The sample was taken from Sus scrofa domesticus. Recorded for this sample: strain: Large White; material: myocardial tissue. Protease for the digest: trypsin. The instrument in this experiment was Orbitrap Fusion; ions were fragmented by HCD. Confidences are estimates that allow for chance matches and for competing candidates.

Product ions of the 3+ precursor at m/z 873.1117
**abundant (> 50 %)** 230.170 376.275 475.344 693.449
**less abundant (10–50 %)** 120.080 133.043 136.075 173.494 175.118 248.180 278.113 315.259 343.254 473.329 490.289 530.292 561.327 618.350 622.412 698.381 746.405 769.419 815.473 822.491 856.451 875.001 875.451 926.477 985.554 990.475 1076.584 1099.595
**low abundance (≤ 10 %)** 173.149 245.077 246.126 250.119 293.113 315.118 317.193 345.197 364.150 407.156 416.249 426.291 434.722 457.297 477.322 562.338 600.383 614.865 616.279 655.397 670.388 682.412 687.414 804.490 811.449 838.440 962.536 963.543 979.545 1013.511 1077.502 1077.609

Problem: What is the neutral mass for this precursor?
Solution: 2616.313 Da. Working: subtract the proton mass 1.00728 from the m/z, then multiply by 3.

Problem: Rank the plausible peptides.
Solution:
1. [TMT6plex]-WNPAASPSDTGEVNFQSGIIAAR 99%

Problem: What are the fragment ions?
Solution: 175.118 y1 | 317.193 y3 | 600.383 y6 | 687.414 y7 | 815.473 y8 | 962.536 y9 | 1076.584 y10 | 416.249 b1 | 530.292 b2 | 698.381 b4 | 769.419 b5 | 856.451 b6 | 670.388 y7-NH3 | 838.440 b6-H2O | 120.080 F immonium | 230.170 whole tag | 963.543 y9 13C

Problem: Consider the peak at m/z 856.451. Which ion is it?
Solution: That's b6 at m/z 856.451, in other words the first 6 residues (WNPAAS), charge 1+.

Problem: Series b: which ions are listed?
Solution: b1, b2, b4, b5 and b6.